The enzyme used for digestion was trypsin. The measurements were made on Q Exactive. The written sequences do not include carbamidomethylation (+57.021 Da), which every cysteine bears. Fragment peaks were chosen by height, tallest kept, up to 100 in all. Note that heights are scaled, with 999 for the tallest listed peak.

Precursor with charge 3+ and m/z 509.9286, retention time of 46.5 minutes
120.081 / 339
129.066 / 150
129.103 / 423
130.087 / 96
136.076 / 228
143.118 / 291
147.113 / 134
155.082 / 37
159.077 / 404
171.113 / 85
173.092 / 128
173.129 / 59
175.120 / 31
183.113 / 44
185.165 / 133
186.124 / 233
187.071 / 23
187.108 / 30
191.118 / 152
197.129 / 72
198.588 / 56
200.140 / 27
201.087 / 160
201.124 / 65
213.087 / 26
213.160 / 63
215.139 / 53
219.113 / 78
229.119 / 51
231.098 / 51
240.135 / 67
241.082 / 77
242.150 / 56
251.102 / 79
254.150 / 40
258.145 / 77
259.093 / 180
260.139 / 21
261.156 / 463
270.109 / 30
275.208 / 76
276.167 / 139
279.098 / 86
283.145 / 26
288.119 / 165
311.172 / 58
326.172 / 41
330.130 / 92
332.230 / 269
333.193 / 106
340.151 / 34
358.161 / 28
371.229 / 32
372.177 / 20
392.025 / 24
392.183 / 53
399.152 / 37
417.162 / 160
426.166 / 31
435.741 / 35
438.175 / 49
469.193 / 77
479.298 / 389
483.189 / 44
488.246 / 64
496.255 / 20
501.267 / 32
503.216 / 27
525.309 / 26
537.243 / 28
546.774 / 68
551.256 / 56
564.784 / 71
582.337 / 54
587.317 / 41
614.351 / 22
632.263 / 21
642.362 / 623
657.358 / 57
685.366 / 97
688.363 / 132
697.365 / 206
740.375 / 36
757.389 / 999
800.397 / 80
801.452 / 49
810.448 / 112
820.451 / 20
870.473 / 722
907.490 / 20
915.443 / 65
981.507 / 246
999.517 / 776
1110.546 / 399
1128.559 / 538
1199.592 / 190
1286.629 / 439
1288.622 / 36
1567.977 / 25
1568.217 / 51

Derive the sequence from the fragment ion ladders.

The precursor at m/z 509.9286 with charge 3+ has a neutral mass of 1526.764 Da.

The y series is read from the C-terminus and starts from water plus a proton (19.018):
y1 147.113: +128.095 = K
y2 275.208: +128.095 = K
y3 332.230: +57.022 = G
y4 479.298: +147.068 = F
y5 642.362: +163.064 = Y
y6 757.389: +115.027 = D
y7 870.473: +113.084 = L/I
y8 999.517: +129.044 = E
y9 1128.559: +129.042 = E
y10 1199.592: +71.033 = A
y11 1286.629: +87.037 = S
Subtracting the last y ion from MH+: 241.14 = maybe L/I + Q; order not shown

The b series is read from the N-terminus and starts from a proton (1.007):
b? 129.066: +128.059 = maybe Q, or A + G; order not shown
b? 242.150: +113.084 = L/I

Together the steps give <128.059>LSAEELDYFGKK, with each open stretch written as its mass. Leu and Ile weigh the same, so both are written L.

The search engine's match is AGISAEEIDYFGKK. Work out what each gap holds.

128.059: AG, 128.059 by calculation
The peptide's calculated mass is 1526.762 Da.

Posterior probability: 0.99
Peak identities: 120.081 [F immonium], 129.066 [b2], 129.103 [y1-18], 130.087 [y1-17], 136.076 [Y immonium], 143.118 [int(GI-28)], 147.113 [y1], 159.077 [int(SA)], 171.113 [int(GI)], 173.092 [int(AE-28)], 173.129 [int(IS-28)], 183.113 [int(IS-18)], 186.124 [int(GK)], 201.087 [int(AE)], 201.124 [int(IS)], 229.119 [int(ID)], 231.098 [int(EE-28)], 240.135 [int(GIS-18)], 241.082 [int(EE-18)], 242.150 [b3], 251.102 [int(DY-28)], 258.145 [int(GIS)], 259.093 [int(EE)], 270.109 [int(SAE-18)], 275.208 [y2], 279.098 [int(DY)], 288.119 [int(SAE)], 311.172 [b4-18], 330.130 [int(AEE)], 332.230 [y3], 333.193 [int(FGK)], 340.151 [int(EID-18)], 358.161 [int(EID)], 372.177 [int(EEI)], 392.183 [int(IDY)], 417.162 [int(SAEE)], 426.166 [int(DYF)], 435.741 [y7(2+)], 479.298 [y4], 483.189 [int(DYFG)], 496.255 [int(YFGK)], 564.784 [y9(2+)], 642.362 [y5], 757.389 [y6], 870.473 [y7], 981.507 [y8-18], 999.517 [y8], 1110.546 [y9-18], 1128.559 [y9], 1199.592 [y10], 1286.629 [y11]